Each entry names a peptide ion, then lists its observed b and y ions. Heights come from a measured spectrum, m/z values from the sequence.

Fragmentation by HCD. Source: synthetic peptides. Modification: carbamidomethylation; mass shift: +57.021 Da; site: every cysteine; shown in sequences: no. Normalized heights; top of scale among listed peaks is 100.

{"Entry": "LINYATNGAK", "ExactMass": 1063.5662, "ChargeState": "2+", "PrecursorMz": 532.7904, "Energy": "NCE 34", "masses": [838.405, 561.299, 724.362, 227.175, 147.113, 490.262, 341.218, 389.214, 275.171, 218.150], "heights": [100, 38, 32, 30, 27, 24, 15, 13, 8, 8], "annotation": ["y8", "y6", "y7", "b2", "y1", "y5", "b3", "y4", "y3", "y2"]}

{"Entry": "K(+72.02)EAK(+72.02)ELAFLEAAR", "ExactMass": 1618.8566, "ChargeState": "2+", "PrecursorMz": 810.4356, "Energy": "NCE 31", "masses": [1019.552, 890.509, 1290.705, 401.203, 777.425, 330.166, 706.388, 175.119, 559.320, 446.236, 246.156, 730.362, 317.193, 1219.668, 601.319, 1419.748, 531.279, 914.483, 587.821, 723.380, 843.446, 1174.635, 1445.752, 1061.551], "heights": [100, 89, 86, 77, 76, 76, 48, 40, 36, 31, 27, 23, 22, 21, 17, 14, 4, 4, 3, 3, 2, 2, 1, 1], "annotation": ["y9", "y8", "y11", "b3", "y7", "b2", "y6", "y1", "y5", "y4", "y2", "b5", "y3", "y10", "b4", "y12", "b8^2", "b7", "b9^2", "b12^2", "b6", "b9", "b12", "b8"]}

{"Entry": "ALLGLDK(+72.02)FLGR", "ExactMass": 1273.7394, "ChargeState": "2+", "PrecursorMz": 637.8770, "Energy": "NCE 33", "masses": [977.541, 807.436, 185.128, 1090.625, 692.409, 175.119, 232.140, 920.520, 492.293, 345.224, 355.234, 545.816, 460.764, 298.213, 489.274], "heights": [100, 51, 44, 41, 23, 19, 17, 17, 16, 10, 8, 7, 4, 3, 3], "annotation": ["y8", "y6", "b2", "y9", "y5", "y1", "y2", "y7", "y4", "y3", "b4", "y9^2", "y7^2", "b3", "y8^2"]}

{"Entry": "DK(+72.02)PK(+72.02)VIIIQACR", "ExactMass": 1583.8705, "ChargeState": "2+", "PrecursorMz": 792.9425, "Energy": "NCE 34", "masses": [175.119, 316.150, 613.319, 413.203], "heights": [100, 90, 26, 18], "annotation": ["y1", "b2", "b4", "b3"]}

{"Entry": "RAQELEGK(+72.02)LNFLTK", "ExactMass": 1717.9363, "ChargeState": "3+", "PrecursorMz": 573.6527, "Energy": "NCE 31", "masses": [485.247, 735.440, 598.331, 147.113, 622.356, 248.160, 992.578, 784.395, 508.313, 984.511, 361.245, 468.282, 679.857, 356.204, 935.556, 1121.620, 254.660, 1211.638, 1234.704, 606.323, 392.701, 178.606, 368.224], "heights": [100, 59, 49, 49, 47, 30, 24, 23, 19, 17, 15, 14, 13, 12, 11, 9, 5, 2, 2, 1, 1, 1, 1], "annotation": ["b4", "y6", "b5", "y1", "y5", "y2", "y8", "b7", "y4", "b8", "y3", "y7^2", "b11^2", "b3", "y7", "y9", "y4^2", "b10", "y10", "b10^2", "b7^2", "b3^2", "y6^2"]}

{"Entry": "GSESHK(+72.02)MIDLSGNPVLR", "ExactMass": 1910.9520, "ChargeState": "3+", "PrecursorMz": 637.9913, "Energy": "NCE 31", "masses": [742.421, 175.119, 484.324, 655.389, 970.532, 288.203, 829.351, 855.505, 242.666, 698.310, 529.235, 1057.462, 598.367, 145.061, 884.457, 763.351, 819.935, 299.687, 1214.656, 498.194, 942.435, 361.135, 869.427, 471.721], "heights": [100, 85, 83, 79, 41, 28, 27, 26, 26, 21, 19, 17, 16, 16, 11, 9, 6, 5, 5, 4, 4, 4, 4, 2], "annotation": ["y7", "y1", "y4", "y6", "y9", "y2", "b7", "y8", "y4^2", "b6", "b9^2", "b9", "y5", "b2", "y15^2", "b14^2", "y14^2", "y5^2", "y11", "b5", "b8", "b4", "b16^2", "b8^2"]}

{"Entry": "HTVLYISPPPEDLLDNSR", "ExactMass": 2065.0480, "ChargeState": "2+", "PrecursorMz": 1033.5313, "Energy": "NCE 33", "masses": [1252.617, 239.114, 1339.649, 376.194, 717.389, 451.266, 338.182, 1452.733, 614.330, 1155.564, 175.119, 1615.796, 1728.880, 1058.511, 832.416, 727.414, 814.446, 1827.949, 578.286, 491.221, 604.305, 262.151, 626.812, 961.458], "heights": [100, 84, 61, 59, 50, 38, 35, 29, 27, 26, 24, 20, 13, 10, 10, 8, 6, 6, 6, 5, 4, 4, 2, 2], "annotation": ["y11", "b2", "y12", "y3", "y6", "b4", "b3", "y13", "b5", "y10", "y1", "y14", "y15", "y9", "y7", "b6", "b7", "y16", "y10^2", "y4", "y5", "y2", "y11^2", "y8"]}

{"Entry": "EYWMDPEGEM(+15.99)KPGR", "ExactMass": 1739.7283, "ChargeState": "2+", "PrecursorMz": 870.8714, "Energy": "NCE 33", "masses": [1016.483, 508.745, 329.193, 1131.510, 293.113, 175.119, 479.193, 1262.550, 790.388, 724.818, 457.288, 919.430, 725.260, 566.259, 1448.630, 604.324, 733.366, 232.140], "heights": [100, 34, 33, 29, 24, 20, 20, 18, 14, 9, 6, 6, 5, 5, 5, 4, 3, 3], "annotation": ["y9", "y9^2", "y3", "y10", "b2", "y1", "b3", "y11", "y7", "y12^2", "y4", "y8", "b5", "y10^2", "y12", "y5", "y6", "y2"]}

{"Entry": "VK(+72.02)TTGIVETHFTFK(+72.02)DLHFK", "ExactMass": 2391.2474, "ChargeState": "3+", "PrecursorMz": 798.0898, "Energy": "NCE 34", "masses": [300.192, 1047.039, 1254.652, 1107.583, 431.240, 294.181, 1391.711, 544.324, 1492.758, 945.991, 401.239, 1621.801, 860.938, 996.515, 1006.536, 147.113, 659.351, 811.404, 859.467, 917.480, 696.359, 1147.097, 201.123, 1720.869, 746.883, 1138.610], "heights": [100, 82, 73, 55, 44, 44, 39, 37, 30, 29, 28, 27, 25, 24, 24, 21, 19, 17, 17, 16, 16, 16, 16, 13, 12, 6], "annotation": ["b2", "y17^2", "y9", "y8", "y3", "y2", "y10", "y4", "y11", "y15^2", "b3", "y12", "y13^2", "y16^2", "y7", "y1", "y5", "y12^2", "y6", "y14^2", "y10^2", "y18^2", "b3^2", "y13", "y11^2", "b10"]}